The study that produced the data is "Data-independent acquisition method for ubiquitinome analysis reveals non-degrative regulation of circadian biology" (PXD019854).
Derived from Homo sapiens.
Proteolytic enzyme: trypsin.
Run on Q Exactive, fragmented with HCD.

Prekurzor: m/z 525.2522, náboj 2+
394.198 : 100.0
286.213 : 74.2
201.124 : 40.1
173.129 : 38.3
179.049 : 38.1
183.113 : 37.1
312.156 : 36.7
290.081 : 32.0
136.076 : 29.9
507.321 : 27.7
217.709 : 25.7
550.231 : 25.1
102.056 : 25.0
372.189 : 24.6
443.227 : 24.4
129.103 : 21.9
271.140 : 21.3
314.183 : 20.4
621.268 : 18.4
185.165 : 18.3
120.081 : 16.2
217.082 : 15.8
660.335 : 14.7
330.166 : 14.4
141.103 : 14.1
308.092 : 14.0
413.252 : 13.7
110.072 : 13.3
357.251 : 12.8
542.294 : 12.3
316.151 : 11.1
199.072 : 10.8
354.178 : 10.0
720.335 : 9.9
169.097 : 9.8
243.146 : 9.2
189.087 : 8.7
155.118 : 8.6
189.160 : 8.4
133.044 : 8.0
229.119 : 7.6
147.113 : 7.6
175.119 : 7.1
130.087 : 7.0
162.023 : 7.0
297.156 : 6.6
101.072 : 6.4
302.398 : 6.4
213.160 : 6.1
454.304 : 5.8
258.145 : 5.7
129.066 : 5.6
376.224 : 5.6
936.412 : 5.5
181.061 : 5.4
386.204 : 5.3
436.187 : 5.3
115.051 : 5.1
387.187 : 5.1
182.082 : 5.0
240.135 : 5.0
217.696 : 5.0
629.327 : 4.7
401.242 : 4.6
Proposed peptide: LSEVAK(gg)EC(cam) [very strong, 99%]
Calculated monoisotopic mass: 1048.4859 Da | Backbone bonds with an ion: 7 of 7 | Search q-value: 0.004 | Source protein: Omega-amidase NIT2 (NIT2, Q9NQR4) | Specificity: one end was not made by the enzyme
Labelled peaks:
394.198 : 100.0 (?)
286.213 : 74.2 (?)
201.124 : 40.1 (b2)
173.129 : 38.3 (a2)
179.049 : 38.1 (y1)
183.113 : 37.1 (b2-H2O)
312.156 : 36.7 (b3-H2O)
290.081 : 32.0 (y2-H2O)
136.076 : 29.9 (?)
507.321 : 27.7 (?)
217.709 : 25.7 (?)
550.231 : 25.1 (y3)
102.056 : 25.0 (imm E)
372.189 : 24.6 (?)
443.227 : 24.4 (AK(gg)E internal)
129.103 : 21.9 (?)
271.140 : 21.3 (?)
314.183 : 20.4 (?)
621.268 : 18.4 (y4)
185.165 : 18.3 (?)
120.081 : 16.2 (?)
217.082 : 15.8 (?)
660.335 : 14.7 (?)
330.166 : 14.4 (b3)
141.103 : 14.1 (?)
308.092 : 14.0 (y2)
413.252 : 13.7 (VAK(gg) internal)
110.072 : 13.3 (?)
357.251 : 12.8 (?)
542.294 : 12.3 (EVAK(gg) internal)
316.151 : 11.1 (SEV internal)
199.072 : 10.8 (?)
354.178 : 10.0 (?)
720.335 : 9.9 (y5)
169.097 : 9.8 (?)
243.146 : 9.2 (?)
189.087 : 8.7 (?)
155.118 : 8.6 (?)
189.160 : 8.4 (?)
133.044 : 8.0 (imm C(cam))
229.119 : 7.6 (?)
147.113 : 7.6 (?)
175.119 : 7.1 (?)
130.087 : 7.0 (?)
162.023 : 7.0 (?)
297.156 : 6.6 (?)
101.072 : 6.4 (?)
302.398 : 6.4 (?)
213.160 : 6.1 (?)
454.304 : 5.8 (?)
258.145 : 5.7 (?)
129.066 : 5.6 (?)
376.224 : 5.6 (?)
936.412 : 5.5 (y7)
181.061 : 5.4 (?)
386.204 : 5.3 (?)
436.187 : 5.3 (?)
115.051 : 5.1 (?)
387.187 : 5.1 (SEVA internal)
182.082 : 5.0 (?)
240.135 : 5.0 (?)
217.696 : 5.0 (?)
629.327 : 4.7 (?)
401.242 : 4.6 (?)